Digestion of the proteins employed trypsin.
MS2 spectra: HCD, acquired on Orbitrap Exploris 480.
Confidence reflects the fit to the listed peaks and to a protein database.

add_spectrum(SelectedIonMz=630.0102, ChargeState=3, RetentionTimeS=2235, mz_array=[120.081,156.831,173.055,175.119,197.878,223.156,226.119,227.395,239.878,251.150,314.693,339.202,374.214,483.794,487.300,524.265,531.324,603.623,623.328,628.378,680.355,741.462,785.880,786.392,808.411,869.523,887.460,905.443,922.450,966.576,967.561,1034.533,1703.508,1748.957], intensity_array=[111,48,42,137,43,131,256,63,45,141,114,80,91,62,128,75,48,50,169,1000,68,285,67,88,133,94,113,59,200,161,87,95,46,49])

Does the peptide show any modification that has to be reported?
No modifications to list.

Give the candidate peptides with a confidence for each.
HLSWVGQNPQLPAATLR (firm, 99%)

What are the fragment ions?
175.119 (y(1)) | 223.156 (a(2)) | 226.119 (int PQ) | 251.150 (b(2)) | 314.693 (y(6) 2+) | 339.202 (int PQL) | 483.794 (y(9) 2+) | 524.265 (b(4)) | 531.324 (y(5)) | 623.328 (b(5)) | 628.378 (y(6)) | 680.355 (b(6)) | 741.462 (y(7)) | 808.411 (b(7)) | 869.523 (y(8)) | 922.450 (b(8)) | 966.576 (y(9))
Further peaks fit a co-eluting peptide: GDM[Oxidation]GDVQHFADDVIAQR [z=3] - 173.055 (b(2)) | 374.214 (y(3)) | 487.300 (y(4)) | 887.460 (y(8)) | 1034.533 (y(9))